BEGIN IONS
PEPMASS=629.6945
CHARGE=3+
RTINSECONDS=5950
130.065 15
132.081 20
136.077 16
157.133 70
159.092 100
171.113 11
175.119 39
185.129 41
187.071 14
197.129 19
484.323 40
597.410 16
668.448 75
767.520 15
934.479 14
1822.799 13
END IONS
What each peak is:
| m/z | ion |
|---|---|
| 175.12 | y1 +R |
| 484.32 | y4 +PVL |
| 597.41 | y5 +L |
| 668.45 | y6 +A |
| 767.52 | y7 +V |
| 171.11 | b2 +LG |
| 934.48 | b9 |
| 157.13 | internal AL-CO |
| 185.13 | internal AL |
| 187.07 | internal GE |
| 197.13 | internal VP |
| 159.09 | imm. W |
Interpretation: LGHVPMIGEWVALPVLR
How sure: high
Modified residues: none
Chemical formula: C89H143N23O20S
Calculated mass: 1886.0600 Da
Bonds covered: 7 of 16
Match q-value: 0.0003
Order not shown by the fragments: L1-G2, H3-E9, P14-L16

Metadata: Organism(s): Microbacterium sp. Enzyme used for proteolysis: trypsin. Mass spectrometer used: Q Exactive HF.